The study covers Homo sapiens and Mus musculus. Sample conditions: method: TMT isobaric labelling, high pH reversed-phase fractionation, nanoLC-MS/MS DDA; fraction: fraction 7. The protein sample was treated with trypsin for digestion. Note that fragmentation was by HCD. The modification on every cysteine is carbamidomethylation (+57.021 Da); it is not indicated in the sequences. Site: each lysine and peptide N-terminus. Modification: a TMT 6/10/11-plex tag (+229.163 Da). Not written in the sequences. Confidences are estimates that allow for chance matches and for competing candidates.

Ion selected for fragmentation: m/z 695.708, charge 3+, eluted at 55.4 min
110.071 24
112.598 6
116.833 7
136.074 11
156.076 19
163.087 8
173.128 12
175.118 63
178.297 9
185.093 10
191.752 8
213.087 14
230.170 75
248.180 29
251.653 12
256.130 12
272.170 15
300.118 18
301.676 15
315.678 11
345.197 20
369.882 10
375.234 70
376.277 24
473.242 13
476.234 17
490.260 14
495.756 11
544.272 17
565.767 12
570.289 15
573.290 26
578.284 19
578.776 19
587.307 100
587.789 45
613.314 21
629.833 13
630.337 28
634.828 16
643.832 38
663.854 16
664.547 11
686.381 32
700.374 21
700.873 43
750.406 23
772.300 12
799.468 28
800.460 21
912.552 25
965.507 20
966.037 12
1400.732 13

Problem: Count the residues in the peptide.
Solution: 17 residues.

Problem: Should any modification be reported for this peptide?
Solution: No, there is none to report.

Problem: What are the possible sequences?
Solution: DREPGTSNSLLVPDSLR [0.99]

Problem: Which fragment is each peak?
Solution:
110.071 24 n/a
112.598 6 n/a
116.833 7 n/a
136.074 11 n/a
156.076 19 n/a
163.087 8 n/a
173.128 12 n/a
175.118 63 y1
178.297 9 n/a
185.093 10 int(PD-CO)
191.752 8 n/a
213.087 14 int(PD)
230.170 75 cleaved tag
248.180 29 n/a
251.653 12 n/a
256.130 12 int(PGT)
272.170 15 n/a
300.118 18 int(PDS)
301.676 15 n/a
315.678 11 b3++
345.197 20 b1
369.882 10 n/a
375.234 70 y3
376.277 24 n/a
473.242 13 y4-NH3
476.234 17 n/a
490.260 14 y4
495.756 11 n/a
544.272 17 n/a
565.767 12 n/a
570.289 15 y5-NH3
573.290 26 n/a
578.284 19 b9-H2O++
578.776 19 b9-NH3++
587.307 100 y5
587.789 45 n/a
613.314 21 b3-NH3
629.833 13 n/a
630.337 28 b3
634.828 16 b10-H2O++
643.832 38 b10++
663.854 16 n/a
664.547 11 n/a
686.381 32 y6
700.374 21 b11++
700.873 43 n/a
750.406 23 n/a
772.300 12 n/a
799.468 28 y7
800.460 21 n/a
912.552 25 y8
965.507 20 n/a
966.037 12 n/a
1400.732 13 n/a

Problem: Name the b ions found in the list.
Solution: b1, b3, b10 and b11.

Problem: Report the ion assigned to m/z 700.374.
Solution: The peak at m/z 700.374 belongs to b11++, i.e. the first 11 residues (DREPGTSNSLL), charge 2+.

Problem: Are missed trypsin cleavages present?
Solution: 1 skipped, after R2.

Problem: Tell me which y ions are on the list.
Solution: y1, y3, y4, y5, y6, y7 and y8.